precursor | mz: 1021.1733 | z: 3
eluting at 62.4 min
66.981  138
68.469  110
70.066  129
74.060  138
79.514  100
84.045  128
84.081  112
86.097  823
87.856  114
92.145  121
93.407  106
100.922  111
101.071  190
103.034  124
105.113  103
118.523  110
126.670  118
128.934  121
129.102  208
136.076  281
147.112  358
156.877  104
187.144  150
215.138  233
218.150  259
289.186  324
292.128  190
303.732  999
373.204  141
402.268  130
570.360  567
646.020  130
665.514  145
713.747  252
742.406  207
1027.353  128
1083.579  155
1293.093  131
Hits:
#1 TLTGLEDASNGEIDLNGQTYQVGDPALAAK 90%
Modifications: none
Molecular formula: C130H209N35O50
Calculated mass: 3060.4888 Da
Matched intensity: 57%
Bonds covered: 8 of 29
Source protein: ATPase component (GlnQ) (FTRO_0013710, A0A3F3GZ43)
Protein positions: 46-75
Organism: Fructobacillus tropaeoli
What each peak is: 86.097 immonium L/I | 570.360 y_6 | 147.112 y_1 | 289.186 y_3 | 136.076 immonium Y | 218.150 y_2 | 215.138 b_2 | 129.102 y_1-H2O | 742.406 y_8 | 101.071 immonium Q | 292.128 internal YQ | 187.144 a_2 | 373.204 b_4 | 74.060 y_1++ | 402.268 y_4 | 70.066 immonium P | 84.045 immonium E-H2O | 84.081 immonium K-NH3

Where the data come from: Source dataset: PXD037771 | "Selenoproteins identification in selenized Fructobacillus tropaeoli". This sample is of Fructobacillus tropaeoli origin. The sample: strain: CRL 2034; material: cell-free extract; medium: MRSf; time: 24 h growth; extract: size-exclusion chromatography selenium peak fraction, trypsin digest. Enzymatic digestion was performed using trypsin. Tandem mass spectra were obtained on Q Exactive HF by means of HCD fragmentation.